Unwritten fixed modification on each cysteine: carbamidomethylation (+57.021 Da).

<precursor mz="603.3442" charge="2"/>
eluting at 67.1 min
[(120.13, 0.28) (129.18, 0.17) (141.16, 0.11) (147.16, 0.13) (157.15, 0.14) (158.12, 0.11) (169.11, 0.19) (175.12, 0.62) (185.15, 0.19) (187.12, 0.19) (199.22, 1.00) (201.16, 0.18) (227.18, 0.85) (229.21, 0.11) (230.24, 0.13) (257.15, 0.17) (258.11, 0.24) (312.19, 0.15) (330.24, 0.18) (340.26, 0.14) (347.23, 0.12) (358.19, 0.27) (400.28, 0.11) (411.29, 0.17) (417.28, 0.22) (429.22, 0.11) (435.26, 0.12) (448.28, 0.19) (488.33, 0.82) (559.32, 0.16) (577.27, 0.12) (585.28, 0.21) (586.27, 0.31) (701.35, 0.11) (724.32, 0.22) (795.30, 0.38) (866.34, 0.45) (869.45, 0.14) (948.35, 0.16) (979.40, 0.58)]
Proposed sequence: LLLAAFETAEK
Confidence: confident
Formula: C56H92N12O17
Monoisotopic mass: 1204.6703 Da
Precursor error: +2.9 ppm
Bonds covered: 8 of 10
From protein: Putative radical SAM superfamily protein 1 (SPN3US_0163, G5DEQ6)
Observed mass: 1204.674 Da
Order not fixed by the main ion series: A9-E10
Assigned peaks: 147.16 -> y1 | 347.23 -> y3 | 448.28 -> y4 | 577.27 -> y5 | 724.32 -> y6 | 795.30 -> y7 | 866.34 -> y8 | 979.40 -> y9 | 227.18 -> b2 | 340.26 -> b3 | 411.29 -> b4 | 129.18 -> y1-H2O | 258.11 -> y2-H2O | 330.24 -> y3-NH3 | 559.32 -> y5-H2O | 199.22 -> a2 | 312.19 -> a3 | 120.13 -> Imm-F

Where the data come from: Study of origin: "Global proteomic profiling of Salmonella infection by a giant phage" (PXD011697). The biological source of the sample is Salmonella phage SPN3US. Recorded for this sample: material: cells; medium: M9CA medium with glucose. Proteins were digested with trypsin. Acquisition instrument: Orbitrap Fusion Lumos. Fragments were measured at unit resolution, so match them within 0.5 m/z.